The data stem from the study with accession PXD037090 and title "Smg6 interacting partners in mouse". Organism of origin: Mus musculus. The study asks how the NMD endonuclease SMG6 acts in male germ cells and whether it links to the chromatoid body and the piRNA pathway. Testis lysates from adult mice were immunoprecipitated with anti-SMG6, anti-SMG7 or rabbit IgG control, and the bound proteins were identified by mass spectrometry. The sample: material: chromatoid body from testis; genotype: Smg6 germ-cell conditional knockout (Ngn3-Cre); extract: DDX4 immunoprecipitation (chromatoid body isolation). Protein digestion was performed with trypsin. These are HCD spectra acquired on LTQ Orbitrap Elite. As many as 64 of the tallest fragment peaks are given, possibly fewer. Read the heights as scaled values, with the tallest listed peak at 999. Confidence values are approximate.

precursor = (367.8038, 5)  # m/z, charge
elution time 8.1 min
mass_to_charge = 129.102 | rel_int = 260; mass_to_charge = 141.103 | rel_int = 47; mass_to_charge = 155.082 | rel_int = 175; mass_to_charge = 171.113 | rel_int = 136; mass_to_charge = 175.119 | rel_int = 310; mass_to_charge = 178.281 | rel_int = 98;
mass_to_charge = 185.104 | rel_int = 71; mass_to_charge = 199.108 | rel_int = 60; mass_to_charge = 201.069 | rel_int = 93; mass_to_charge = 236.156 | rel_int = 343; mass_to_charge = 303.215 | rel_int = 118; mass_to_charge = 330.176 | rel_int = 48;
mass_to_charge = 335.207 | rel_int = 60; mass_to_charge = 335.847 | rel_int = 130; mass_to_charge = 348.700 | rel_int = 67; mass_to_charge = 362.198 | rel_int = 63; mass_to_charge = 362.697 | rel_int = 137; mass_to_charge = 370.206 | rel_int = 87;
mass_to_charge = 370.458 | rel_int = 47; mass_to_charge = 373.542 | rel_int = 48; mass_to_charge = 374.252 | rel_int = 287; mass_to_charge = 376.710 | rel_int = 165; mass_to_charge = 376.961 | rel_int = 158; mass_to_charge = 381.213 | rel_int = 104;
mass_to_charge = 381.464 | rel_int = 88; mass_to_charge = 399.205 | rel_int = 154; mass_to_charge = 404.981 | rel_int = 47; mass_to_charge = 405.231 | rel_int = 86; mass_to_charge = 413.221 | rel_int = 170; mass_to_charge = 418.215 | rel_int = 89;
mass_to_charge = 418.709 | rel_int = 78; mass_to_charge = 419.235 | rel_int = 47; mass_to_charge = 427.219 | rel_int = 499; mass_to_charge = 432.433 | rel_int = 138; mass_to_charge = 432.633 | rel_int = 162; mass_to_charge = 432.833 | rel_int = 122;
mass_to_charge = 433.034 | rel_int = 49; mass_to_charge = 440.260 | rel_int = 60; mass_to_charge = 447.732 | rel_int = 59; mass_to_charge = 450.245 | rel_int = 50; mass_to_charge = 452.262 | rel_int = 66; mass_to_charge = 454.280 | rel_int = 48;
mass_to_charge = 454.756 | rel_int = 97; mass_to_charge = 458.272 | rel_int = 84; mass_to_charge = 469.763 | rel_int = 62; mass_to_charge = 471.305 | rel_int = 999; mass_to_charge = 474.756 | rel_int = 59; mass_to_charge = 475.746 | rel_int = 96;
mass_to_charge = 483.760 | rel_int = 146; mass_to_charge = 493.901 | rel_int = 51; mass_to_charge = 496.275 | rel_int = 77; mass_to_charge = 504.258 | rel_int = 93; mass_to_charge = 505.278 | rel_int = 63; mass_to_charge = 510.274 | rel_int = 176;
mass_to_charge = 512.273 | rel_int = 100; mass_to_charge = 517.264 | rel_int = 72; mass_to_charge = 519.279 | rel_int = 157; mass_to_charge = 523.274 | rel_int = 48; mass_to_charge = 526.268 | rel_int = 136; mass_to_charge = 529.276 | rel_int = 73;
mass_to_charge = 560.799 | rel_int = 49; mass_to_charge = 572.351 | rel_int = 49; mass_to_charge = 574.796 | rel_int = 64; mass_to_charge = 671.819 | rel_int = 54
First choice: EAIREGRPQEPTPAKR, very strong
Elemental formula: C77H131N27O25
Calculated mass: 1833.9809 Da
Explained intensity: 35%
Backbone bonds with an ion: 7 of 15
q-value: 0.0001
From protein: Serine/arginine repetitive matrix protein 2 (Srrm2, Q8BTI8)
Location: 2542-2557
Residues the ladder does not order: E1-Q9
Marked peaks: 175.119 y1 | 303.215 y2 | 374.252 y3 | 471.305 y4 | 236.156 y4^2 | 572.351 y5 | 335.207 y6^2 | 519.279 b9^2 | 454.280 y4-17 | 454.756 y8-18^2 | 452.262 b4-18 | 510.274 b9-18^2 | 574.796 b10-18^2